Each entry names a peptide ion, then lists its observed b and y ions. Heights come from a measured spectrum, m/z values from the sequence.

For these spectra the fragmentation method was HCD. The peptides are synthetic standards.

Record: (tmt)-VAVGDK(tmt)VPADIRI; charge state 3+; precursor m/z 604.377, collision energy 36
m/z: 288.203; Int: 3215 = y2
m/z: 329.239; Int: 833 = b1
m/z: 400.276; Int: 595 = b2
m/z: 401.287; Int: 8096 = y3
m/z: 499.344; Int: 476 = b3
m/z: 514.829; Int: 1071 = b6²⁺
m/z: 556.366; Int: 119 = b4
m/z: 564.363; Int: 1666 = b7²⁺
m/z: 570.869; Int: 952 = y8²⁺
m/z: 648.408; Int: 238 = b9²⁺
m/z: 671.393; Int: 1190 = b5
m/z: 684.404; Int: 476 = y6
m/z: 705.922; Int: 7144 = b10²⁺
m/z: 706.427; Int: 10000 = y11²⁺
m/z: 741.946; Int: 238 = y12²⁺
m/z: 762.464; Int: 238 = b11²⁺

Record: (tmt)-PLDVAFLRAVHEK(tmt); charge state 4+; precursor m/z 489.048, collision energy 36
m/z: 253.163; Int: 100 = y2²⁺
m/z: 321.692; Int: 1400 = y3²⁺
m/z: 327.223; Int: 200 = b1
m/z: 376.276; Int: 3301 = y1
m/z: 406.745; Int: 100 = y5²⁺
m/z: 410.250; Int: 500 = y8³⁺
m/z: 433.929; Int: 700 = y9³⁺
m/z: 440.307; Int: 1600 = b2
m/z: 466.952; Int: 600 = y10³⁺
m/z: 483.624; Int: 200 = b11³⁺
m/z: 505.318; Int: 4800 = y2
m/z: 526.638; Int: 200 = b12³⁺
m/z: 541.338; Int: 2000 = y7²⁺
m/z: 555.334; Int: 10000 = b3
m/z: 571.350; Int: 1300 = b8²⁺
m/z: 606.869; Int: 2600 = b9²⁺
m/z: 614.872; Int: 5898 = y8²⁺
m/z: 650.390; Int: 6099 = y9²⁺
m/z: 654.402; Int: 2400 = b4
m/z: 656.403; Int: 4299 = b10²⁺
m/z: 699.925; Int: 900 = y10²⁺
m/z: 724.932; Int: 800 = b11²⁺
m/z: 725.440; Int: 1801 = b5
m/z: 741.446; Int: 200 = y4
m/z: 757.438; Int: 1000 = y11²⁺
m/z: 812.483; Int: 300 = y5
m/z: 813.980; Int: 500 = y12²⁺
m/z: 872.508; Int: 300 = b6

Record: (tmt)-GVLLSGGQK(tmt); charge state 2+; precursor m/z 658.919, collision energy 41
m/z: 287.192; Int: 6001 = b1
m/z: 376.276; Int: 4900 = y1
m/z: 386.260; Int: 9600 = b2
m/z: 499.344; Int: 10000 = b3
m/z: 504.334; Int: 1000 = y2
m/z: 561.356; Int: 1500 = y3
m/z: 612.428; Int: 5498 = b4
m/z: 618.377; Int: 4700 = y4
m/z: 699.460; Int: 2300 = b5
m/z: 705.409; Int: 7598 = y5
m/z: 756.482; Int: 1000 = b6
m/z: 813.503; Int: 1200 = b7
m/z: 818.493; Int: 4600 = y6
m/z: 931.577; Int: 3899 = y7
m/z: 941.562; Int: 1400 = b8
m/z: 1030.646; Int: 1000 = y8

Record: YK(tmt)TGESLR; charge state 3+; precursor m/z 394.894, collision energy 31
m/z: 175.119; Int: 3601 = y1
m/z: 261.168; Int: 300 = b2²⁺
m/z: 288.203; Int: 800 = y2
m/z: 311.692; Int: 200 = b3²⁺
m/z: 331.677; Int: 400 = y6²⁺
m/z: 340.202; Int: 200 = b4²⁺
m/z: 375.235; Int: 5698 = y3
m/z: 504.278; Int: 4600 = y4
m/z: 510.306; Int: 6899 = y7²⁺
m/z: 521.328; Int: 8501 = b2
m/z: 561.299; Int: 10000 = y5
m/z: 622.376; Int: 200 = b3
m/z: 662.347; Int: 6499 = y6
m/z: 679.398; Int: 100 = b4